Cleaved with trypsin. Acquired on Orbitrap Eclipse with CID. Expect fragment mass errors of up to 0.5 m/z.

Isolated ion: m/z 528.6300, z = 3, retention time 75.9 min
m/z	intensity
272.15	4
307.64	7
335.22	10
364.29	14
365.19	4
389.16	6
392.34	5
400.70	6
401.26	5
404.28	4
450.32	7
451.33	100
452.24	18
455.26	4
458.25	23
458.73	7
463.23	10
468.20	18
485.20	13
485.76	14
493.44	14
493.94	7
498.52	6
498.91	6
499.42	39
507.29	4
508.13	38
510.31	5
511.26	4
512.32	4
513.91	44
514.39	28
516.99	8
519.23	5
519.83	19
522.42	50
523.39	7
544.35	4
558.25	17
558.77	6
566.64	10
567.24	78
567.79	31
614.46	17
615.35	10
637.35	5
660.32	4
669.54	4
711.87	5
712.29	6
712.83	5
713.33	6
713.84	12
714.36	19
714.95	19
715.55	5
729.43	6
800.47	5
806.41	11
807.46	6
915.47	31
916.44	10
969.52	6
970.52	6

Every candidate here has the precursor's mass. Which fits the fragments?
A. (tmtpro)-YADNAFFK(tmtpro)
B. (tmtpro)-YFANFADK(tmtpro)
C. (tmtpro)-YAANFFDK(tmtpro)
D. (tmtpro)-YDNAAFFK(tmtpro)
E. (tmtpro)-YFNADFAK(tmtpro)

Choice E ((tmtpro)-YFNADFAK(tmtpro)).

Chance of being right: 99%
Fragment assignments:
| m/z | ion |
|---|---|
| 335.22 | y3^2 |
| 451.33 | y1 |
| 452.24 | y1 M+1 |
| 458.25 | b5^2 |
| 468.20 | b1 |
| 485.76 | y6^2 |
| 522.42 | y2 |
| 523.39 | y2 M+1 |
| 558.25 | b7-H2O^2 |
| 567.24 | b7^2 |
| 669.54 | y3 |
| 729.43 | b3 |
| 800.47 | b4 |
| 915.47 | b5 |
| 916.44 | b5 M+1 |
| 969.52 | y6 |